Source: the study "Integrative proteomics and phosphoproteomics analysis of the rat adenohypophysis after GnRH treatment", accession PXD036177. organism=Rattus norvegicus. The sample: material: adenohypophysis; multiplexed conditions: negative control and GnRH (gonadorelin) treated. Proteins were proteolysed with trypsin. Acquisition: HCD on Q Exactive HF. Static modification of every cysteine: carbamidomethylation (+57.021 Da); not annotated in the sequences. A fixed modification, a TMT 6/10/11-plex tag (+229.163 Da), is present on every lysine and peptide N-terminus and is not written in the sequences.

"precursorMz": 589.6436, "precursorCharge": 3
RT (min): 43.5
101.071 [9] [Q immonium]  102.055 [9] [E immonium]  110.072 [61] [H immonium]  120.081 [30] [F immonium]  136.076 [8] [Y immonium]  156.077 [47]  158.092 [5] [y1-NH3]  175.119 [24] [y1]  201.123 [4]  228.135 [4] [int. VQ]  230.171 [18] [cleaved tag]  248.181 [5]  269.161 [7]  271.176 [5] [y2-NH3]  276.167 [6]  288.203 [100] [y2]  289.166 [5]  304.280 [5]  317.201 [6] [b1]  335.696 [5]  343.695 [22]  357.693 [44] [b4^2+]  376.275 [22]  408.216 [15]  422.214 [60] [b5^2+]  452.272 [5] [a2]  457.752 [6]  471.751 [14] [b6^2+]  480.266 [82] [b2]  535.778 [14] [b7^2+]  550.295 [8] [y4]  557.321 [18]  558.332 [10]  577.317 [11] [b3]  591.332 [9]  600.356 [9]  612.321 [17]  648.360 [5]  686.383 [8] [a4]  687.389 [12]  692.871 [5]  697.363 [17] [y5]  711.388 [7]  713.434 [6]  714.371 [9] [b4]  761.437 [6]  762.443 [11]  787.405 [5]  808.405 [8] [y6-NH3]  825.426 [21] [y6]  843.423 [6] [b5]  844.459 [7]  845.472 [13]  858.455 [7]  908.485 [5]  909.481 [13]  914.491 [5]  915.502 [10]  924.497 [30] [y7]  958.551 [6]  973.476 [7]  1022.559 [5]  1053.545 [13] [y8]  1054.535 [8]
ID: SYPHEVQFFDLR, 99%
PTMs: only the fixed ones
Molecular formula: C80[13C]4H120N19[15N]O22
Mass error: +5.6 ppm
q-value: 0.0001
Species: Rattus norvegicus
Precursor neutral mass: 1765.909 Da
Order taken from the database: F9-D10